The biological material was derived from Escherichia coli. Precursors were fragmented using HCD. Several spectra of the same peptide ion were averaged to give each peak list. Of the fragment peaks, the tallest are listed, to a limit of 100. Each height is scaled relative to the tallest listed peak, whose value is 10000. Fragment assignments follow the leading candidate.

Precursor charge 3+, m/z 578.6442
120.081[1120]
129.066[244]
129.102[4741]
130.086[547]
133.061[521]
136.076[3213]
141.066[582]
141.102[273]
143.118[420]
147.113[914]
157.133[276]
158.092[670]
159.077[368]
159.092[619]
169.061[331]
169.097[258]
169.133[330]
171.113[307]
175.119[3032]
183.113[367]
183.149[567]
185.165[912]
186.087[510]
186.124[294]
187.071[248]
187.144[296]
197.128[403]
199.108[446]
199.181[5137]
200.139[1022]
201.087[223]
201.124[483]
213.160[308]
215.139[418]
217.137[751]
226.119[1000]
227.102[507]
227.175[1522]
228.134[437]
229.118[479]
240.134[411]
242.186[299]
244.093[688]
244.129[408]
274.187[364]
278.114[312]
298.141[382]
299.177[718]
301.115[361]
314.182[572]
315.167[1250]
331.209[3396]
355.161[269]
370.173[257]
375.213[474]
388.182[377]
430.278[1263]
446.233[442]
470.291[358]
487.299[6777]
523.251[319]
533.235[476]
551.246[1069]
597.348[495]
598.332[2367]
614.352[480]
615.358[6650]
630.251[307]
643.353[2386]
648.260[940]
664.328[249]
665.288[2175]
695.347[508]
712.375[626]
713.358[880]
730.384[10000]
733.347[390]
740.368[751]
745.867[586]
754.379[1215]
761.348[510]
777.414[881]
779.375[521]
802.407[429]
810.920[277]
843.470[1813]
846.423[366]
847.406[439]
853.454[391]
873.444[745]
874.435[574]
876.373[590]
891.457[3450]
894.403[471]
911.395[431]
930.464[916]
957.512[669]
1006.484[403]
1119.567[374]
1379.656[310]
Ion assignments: y(1) +R 175.119; y(2) +V 274.187; y(3) +G 331.209; y(4) +V 430.278; y(5) +G 487.299; y(6) +Q 615.358; y(7) +D 730.384; y(8) +I 843.470; y(9) +N 957.512; y(13) 1379.656; y(14)++ +K 754.379; y(15)++ +I 810.920; b(2) +II 227.175; b(6) 614.352; b(7) +Y 777.414; b(8) +N 891.457; b(8)++ 446.233; b(10) +ID 1119.567; y(1)-NH3 158.092; y(3)-NH3 314.182; y(6)-NH3 598.332; y(7)-H2O 712.375; y(7)-NH3 713.358; y(14)-NH3++ 745.867; y(15)-NH3++ 802.407; b(3)-H2O++ 169.133; b(8)-H2O 873.444; b(8)-NH3 874.435; a(2) 199.181; internal-QG 186.087; internal-NI-CO 200.139; internal-ID-CO 201.124; internal-NI 228.134; internal-ID 229.118; internal-IK 242.186; internal-DQ 244.093; internal-KD 244.129; internal-YN 278.114; internal-DQG 301.115; internal-KDGS 388.182; immonium Y 136.076
Candidate: IIKDGSYNIDQGVGVR
Chance of being right: 99%
Intensity explained: 63%
From protein: Metalloprotease TldD (tldD, P0AGG8)
Location: 54-69
Species: Escherichia coli
Residues the ladder does not order: D4-S6